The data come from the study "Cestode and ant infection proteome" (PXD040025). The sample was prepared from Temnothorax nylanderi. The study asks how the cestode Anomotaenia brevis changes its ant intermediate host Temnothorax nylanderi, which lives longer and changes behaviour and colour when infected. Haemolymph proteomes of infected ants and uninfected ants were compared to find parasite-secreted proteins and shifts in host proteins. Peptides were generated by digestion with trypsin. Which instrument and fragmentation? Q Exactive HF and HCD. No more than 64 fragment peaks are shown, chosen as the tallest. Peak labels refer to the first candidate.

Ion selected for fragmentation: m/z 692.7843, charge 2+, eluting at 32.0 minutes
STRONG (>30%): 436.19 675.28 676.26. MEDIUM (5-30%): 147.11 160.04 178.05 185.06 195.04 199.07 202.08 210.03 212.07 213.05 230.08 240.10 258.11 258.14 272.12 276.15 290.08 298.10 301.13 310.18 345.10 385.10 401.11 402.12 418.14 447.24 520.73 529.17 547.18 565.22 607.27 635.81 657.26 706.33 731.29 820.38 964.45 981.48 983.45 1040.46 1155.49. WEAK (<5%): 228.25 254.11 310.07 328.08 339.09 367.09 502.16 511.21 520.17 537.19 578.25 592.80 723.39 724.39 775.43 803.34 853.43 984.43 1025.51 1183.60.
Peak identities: 147.11 = y1, 310.18 = y2, 447.24 = y3, 607.27 = y4, 706.33 = y5, 820.38 = y6, 983.45 = y7, 1040.46 = y8, 520.73 = y8++, 1155.49 = y9, 578.25 = y9++, 230.08 = b2, 345.10 = b3, 402.12 = b4, 803.34 = y6-NH3, 212.07 = b2-H2O, 213.05 = b2-NH3, 328.08 = b3-NH3, 385.10 = b4-NH3, 547.18 = b5-H2O, 202.08 = a2, 511.21 = internal NVC(+57.02)H
Top candidate: DNDGYNVC(+57.02)HYK
Confidence: confident, 99%
Elemental formula: C58H81N17O21S
Monoisotopic mass: 1383.5514 Da
Mass error: +1.9 ppm
Matched intensity: 36%
Bond coverage: 9 of 10
Order taken from the database: D1-N2